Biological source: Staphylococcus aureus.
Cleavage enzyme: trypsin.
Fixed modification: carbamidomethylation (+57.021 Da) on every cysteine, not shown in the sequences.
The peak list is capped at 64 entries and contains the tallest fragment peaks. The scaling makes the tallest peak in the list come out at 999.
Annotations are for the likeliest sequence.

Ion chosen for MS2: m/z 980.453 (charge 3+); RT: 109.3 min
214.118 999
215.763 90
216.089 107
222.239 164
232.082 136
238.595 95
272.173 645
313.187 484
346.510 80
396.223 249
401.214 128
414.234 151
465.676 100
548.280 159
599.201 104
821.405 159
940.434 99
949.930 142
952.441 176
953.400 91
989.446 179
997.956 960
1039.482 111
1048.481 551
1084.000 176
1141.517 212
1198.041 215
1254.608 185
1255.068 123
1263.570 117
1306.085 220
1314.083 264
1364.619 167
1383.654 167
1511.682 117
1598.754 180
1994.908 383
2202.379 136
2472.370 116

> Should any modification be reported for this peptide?
No.

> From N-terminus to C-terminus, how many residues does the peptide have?
26 residues long.

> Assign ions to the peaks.
y_2 (272.173), y_3 (401.214), y_4 (548.280), y_6 (821.405), y_7 (952.441), y_10 (1254.608), y_11 (1383.654), y_12 (1511.682), y_13 (1598.754), y_17 (1994.908), y_17^2 (997.956), y_18^2 (1048.481), y_19^2 (1084.000), y_21^2 (1198.041), y_22^2 (1263.570), y_23^2 (1314.083), b_2 (214.118), b_3 (313.187), b_4 (414.234), y_16-18^2 (940.434), y_17-17^2 (989.446), y_18-18^2 (1039.482), y_22-17^2 (1255.068), b_4-18 (396.223)

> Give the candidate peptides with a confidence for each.
NVVTMNNATPNNASQESSKMCLFEPR
How sure: 99%

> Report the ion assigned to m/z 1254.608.
m/z 1254.608 is labelled y_10, which refers to the last 10 residues (SSKMCLFEPR), charge 1+.

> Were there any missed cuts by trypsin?
Count: 1. Location: after K19.